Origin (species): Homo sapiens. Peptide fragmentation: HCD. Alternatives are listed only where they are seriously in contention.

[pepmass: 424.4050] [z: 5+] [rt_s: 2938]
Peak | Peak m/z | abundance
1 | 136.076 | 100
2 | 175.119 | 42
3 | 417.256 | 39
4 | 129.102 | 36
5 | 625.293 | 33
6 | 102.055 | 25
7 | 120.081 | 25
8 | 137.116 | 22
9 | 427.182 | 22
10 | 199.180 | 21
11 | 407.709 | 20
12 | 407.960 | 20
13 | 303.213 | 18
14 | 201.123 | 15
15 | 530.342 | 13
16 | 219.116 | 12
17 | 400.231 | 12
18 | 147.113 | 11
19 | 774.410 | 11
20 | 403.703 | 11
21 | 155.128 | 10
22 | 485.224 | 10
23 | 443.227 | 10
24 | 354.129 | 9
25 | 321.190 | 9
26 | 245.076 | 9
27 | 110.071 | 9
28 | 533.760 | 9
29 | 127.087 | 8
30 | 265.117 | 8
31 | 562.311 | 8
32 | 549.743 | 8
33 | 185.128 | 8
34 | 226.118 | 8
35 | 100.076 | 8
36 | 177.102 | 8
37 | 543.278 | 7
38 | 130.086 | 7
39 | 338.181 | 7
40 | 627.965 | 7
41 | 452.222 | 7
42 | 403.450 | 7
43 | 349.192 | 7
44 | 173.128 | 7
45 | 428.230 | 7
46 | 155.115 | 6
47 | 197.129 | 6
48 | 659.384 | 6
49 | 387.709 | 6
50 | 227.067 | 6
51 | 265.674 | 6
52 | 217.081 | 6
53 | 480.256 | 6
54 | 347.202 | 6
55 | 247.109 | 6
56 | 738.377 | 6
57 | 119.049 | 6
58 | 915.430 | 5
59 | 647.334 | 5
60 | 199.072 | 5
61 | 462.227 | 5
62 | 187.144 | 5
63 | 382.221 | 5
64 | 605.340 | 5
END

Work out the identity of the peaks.
175.12 y1 +R
303.21 y2 +K
417.26 y3 +N
530.34 y4 +I
265.67 y4²⁺
659.38 y5 +E
774.41 y6 +D
387.71 y6²⁺
533.76 y8²⁺ +YE
543.28 y12³⁺
247.11 b2 +M[Oxidation]V
400.23 y3-NH3
321.19 y5-H2O²⁺
443.23 y7-H2O²⁺
427.18 b4-CH4SO
219.12 a2
562.31 internal YRNK
102.06 imm(E)
136.08 imm(Y)

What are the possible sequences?
M[Oxidation]VEDYRNKYEDEINKR
Posterior probability: 99%